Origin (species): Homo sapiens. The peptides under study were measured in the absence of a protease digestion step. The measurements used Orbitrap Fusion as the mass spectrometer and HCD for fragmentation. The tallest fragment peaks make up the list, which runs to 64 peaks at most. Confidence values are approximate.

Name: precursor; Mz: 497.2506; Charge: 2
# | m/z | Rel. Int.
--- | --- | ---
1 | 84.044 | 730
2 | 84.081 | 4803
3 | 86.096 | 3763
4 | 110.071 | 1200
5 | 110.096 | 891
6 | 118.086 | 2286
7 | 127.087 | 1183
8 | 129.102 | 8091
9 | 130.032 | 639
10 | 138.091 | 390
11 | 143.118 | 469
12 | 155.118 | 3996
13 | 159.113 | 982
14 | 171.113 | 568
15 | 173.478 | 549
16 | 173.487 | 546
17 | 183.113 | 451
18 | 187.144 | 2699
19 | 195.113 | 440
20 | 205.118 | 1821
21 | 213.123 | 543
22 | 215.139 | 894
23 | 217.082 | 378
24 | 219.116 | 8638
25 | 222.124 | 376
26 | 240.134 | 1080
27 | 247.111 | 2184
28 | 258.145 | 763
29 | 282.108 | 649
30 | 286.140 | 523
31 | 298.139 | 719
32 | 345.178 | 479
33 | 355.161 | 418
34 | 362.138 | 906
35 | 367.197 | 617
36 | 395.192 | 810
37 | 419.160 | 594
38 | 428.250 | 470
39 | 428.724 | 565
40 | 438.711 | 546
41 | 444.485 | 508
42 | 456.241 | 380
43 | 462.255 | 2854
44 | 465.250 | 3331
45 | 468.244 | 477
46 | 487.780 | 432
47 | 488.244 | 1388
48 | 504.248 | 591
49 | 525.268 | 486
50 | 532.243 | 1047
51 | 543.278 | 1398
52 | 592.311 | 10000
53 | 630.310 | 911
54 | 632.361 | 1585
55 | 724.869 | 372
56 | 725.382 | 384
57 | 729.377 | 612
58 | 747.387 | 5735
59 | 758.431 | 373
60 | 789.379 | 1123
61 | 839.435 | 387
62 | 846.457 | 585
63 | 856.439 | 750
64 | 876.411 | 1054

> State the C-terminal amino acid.
V = valine.

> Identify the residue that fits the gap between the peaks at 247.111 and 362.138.
Difference 115.027, in line with aspartate (D) (residue mass 115.027).

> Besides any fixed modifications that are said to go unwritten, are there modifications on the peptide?
Yes, the peptide is modified: oxidation on M1.

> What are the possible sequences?
M(ox)VDGIKESV, very high, 99%

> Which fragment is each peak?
{"a2": 219.116, "y7": 747.387, "Imm-K-NH3": 84.081, "Imm-L/I": 86.096, "p-CH4SO++": 465.250, "y4": 462.255, "y1": 118.086, "b2": 247.111, "y2": 205.118, "y6": 632.361, "p-H2O++": 488.244, "b7": 789.379, "b8": 876.411, "b5": 532.243, "b3": 362.138, "b7++": 395.192, "Imm-E-H2O": 84.044, "b3-CH4SO": 298.139, "y7-H2O": 729.377, "b4": 419.160, "a5": 504.248, "y8": 846.457, "b8++": 438.711, "internal DGI": 286.140, "internal KES": 345.178, "b5-CH4SO": 468.244, "internal GIKE": 428.250, "b2-CH4SO": 183.113, "b4-CH4SO": 355.161, "b7-CH4SO": 725.382}

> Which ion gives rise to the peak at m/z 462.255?
The ion at m/z 462.255 is y4, corresponding to the last 4 residues (KESV), charge 1+.